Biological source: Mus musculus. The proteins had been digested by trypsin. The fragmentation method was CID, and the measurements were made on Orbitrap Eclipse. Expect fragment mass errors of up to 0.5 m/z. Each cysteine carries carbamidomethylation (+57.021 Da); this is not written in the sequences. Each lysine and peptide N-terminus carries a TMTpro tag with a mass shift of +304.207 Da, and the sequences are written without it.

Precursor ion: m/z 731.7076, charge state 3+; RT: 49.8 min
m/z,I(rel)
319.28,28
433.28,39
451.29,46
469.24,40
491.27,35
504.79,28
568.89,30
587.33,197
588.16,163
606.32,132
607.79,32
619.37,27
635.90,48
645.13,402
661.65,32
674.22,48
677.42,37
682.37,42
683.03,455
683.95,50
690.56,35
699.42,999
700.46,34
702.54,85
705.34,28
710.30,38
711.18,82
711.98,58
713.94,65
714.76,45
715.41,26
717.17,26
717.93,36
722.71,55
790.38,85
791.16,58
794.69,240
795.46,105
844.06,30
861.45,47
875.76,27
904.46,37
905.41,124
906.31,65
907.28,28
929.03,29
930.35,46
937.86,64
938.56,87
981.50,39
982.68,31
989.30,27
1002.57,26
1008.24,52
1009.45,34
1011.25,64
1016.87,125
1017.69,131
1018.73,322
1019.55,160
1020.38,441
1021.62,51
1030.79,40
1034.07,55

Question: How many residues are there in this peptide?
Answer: Residues: 18.

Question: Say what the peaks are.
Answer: b(7) at 1020.38, y(12) 2+ at 645.13, y(15) 2+ at 794.69, y(11) 2+ at 587.33, b(3) at 606.32, b(6) at 905.41, b(10) 2+ or y(13) 2+ at 702.54, b(5) or y(8) at 790.38, b(6) 13C at 906.31, b(16) 2+ at 981.50, b(4) at 677.42, b(2) at 491.27

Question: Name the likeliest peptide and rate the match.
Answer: SVDALDDINRPGSTESGR [0.99]

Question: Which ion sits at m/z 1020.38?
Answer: At m/z 1020.38 the ion is b(7), which denotes the first 7 residues (SVDALDD), charge 1+.